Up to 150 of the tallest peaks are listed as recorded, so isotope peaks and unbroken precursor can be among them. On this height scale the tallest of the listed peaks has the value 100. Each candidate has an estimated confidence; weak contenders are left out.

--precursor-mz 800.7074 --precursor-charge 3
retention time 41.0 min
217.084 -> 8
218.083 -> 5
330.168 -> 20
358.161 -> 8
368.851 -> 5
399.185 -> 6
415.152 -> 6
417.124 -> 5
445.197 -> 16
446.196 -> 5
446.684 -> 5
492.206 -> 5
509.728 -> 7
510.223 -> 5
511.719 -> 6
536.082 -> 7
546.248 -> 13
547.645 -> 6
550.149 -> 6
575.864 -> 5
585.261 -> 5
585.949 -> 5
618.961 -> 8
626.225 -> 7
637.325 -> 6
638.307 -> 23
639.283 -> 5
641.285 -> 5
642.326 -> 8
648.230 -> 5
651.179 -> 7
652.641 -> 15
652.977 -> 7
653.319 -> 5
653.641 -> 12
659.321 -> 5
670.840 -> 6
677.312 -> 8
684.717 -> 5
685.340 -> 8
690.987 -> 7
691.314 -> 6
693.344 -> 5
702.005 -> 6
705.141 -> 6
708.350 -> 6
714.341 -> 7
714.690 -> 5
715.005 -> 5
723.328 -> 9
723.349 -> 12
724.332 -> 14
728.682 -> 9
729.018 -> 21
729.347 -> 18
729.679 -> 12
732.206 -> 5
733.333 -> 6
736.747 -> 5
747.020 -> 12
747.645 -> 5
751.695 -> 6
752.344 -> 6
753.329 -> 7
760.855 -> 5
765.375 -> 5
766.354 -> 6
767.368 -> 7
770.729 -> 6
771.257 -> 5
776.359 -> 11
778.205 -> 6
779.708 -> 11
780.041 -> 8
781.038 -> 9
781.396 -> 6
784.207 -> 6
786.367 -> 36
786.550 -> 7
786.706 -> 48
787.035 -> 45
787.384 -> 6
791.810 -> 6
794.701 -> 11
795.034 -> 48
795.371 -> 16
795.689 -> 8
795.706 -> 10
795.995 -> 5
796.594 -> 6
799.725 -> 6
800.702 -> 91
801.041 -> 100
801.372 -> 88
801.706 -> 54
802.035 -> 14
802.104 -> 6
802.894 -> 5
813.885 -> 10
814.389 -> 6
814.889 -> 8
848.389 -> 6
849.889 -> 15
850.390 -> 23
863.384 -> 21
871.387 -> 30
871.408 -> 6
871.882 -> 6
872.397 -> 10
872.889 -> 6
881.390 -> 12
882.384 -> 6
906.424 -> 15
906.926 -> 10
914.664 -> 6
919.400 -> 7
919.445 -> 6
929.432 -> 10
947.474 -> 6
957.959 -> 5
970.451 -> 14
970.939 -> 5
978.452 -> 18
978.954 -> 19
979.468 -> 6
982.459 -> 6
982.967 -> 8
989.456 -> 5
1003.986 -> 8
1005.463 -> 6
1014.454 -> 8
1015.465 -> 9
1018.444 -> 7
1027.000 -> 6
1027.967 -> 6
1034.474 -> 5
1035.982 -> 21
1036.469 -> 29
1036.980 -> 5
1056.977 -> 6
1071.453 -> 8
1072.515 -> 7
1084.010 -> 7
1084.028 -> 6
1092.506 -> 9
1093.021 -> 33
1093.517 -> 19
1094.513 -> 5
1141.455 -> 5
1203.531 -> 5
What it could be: {"SELDTIDSQ[Deamidated]HRVHEDIEM[Oxidation]TK": "toss-up, 60%", "SELDTIDSQHR[Deamidated]VHEDIEM[Oxidation]TK": "long shot, 30%"}
Same sequence; the site is what is uncertain.
Neutral mass: 2399.100 Da
Explained peaks for the leading candidate:
801.041  precursor 3+ iso1
800.702  precursor 3+
801.372  precursor 3+ iso2
801.706  precursor 3+ iso3
795.034  precursor-NH3 3+
871.387  y14 2+
729.018  y18 3+ iso1
1035.982  y17 2+
863.384  y7-H2O
330.168  b3
978.954  y16 2+ iso1
729.347  y18 3+ iso2
978.452  y16 2+
445.197  b4
795.371  precursor-NH3 3+ iso1
546.248  b5
881.390  y7
729.679  y18 3+ iso3
794.701  precursor-H2O 3+
813.885  y13 2+
795.706  precursor-NH3 3+ iso2
1092.506  y18 2+
728.682  y18 3+
814.889  y13 2+ iso2
358.161  int(ELD)
217.084  b2
509.728  y8 2+
690.987  y17 3+
1018.444  y8
1084.010  y18-NH3 2+
752.344  y6
871.882  y14 2+ iso1
814.389  y13 2+ iso1
637.325  y5
446.196  b4 iso1
659.321  b6

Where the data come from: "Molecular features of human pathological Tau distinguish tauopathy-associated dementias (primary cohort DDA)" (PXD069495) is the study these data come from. This one is from Homo sapiens. The sample: material: cerebral cortex; clinical group: chronic traumatic encephalopathy; extract: sarkosyl-insoluble fraction. The peptides come from proteins digested with trypsin. MS/MS acquired on timsTOF Pro.